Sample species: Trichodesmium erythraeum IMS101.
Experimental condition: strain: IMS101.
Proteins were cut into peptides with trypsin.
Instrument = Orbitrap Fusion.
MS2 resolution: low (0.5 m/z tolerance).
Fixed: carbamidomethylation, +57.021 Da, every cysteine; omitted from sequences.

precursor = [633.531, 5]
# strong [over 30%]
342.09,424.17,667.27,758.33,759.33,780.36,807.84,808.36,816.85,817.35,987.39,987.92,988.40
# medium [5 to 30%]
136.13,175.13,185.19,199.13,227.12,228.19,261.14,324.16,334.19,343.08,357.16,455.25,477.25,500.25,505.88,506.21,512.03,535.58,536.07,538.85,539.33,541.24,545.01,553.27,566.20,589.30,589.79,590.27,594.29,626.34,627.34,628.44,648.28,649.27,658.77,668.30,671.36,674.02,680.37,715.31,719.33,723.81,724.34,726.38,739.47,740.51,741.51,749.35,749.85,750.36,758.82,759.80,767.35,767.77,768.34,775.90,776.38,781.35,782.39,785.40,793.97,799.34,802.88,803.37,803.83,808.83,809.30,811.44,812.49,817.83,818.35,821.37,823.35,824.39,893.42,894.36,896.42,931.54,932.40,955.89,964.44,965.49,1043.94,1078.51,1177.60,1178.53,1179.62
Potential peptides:
1. RLPNTHLVM[+15.9949]HGSSSVPEDLLAIINEYGGK - 0.99
Matched intensity: 28%; Backbone bonds with an ion: 16 of 28; From protein: Fructose-1,6-bisphosphate aldolase (Tery_4099, Q10XB7); Position in protein: 223-251; Precursor neutral mass: 3162.619 Da; Residues the ladder does not order: R1-H6, L7-V8, H10-S12, P16-D18, G27-K29
Assignments:
136.13 Imm-Y
261.14 y(3)
424.17 y(4)
553.27 y(5)
649.27 y(6)-18
667.27 y(6)
668.30 y(6) isotope
680.37 b(12)^2+
719.33 b(6)
723.81 b(13)^2+
767.35 b(14)^2+
780.36 y(7)
781.35 y(7) isotope
807.84 b(15)-18^2+
817.35 b(15)^2+
893.42 y(8)
931.54 b(8)
964.44 y(9)
965.49 y(9) isotope
987.92 b(18)^2+
1043.94 b(19)^2+
1078.51 b(9)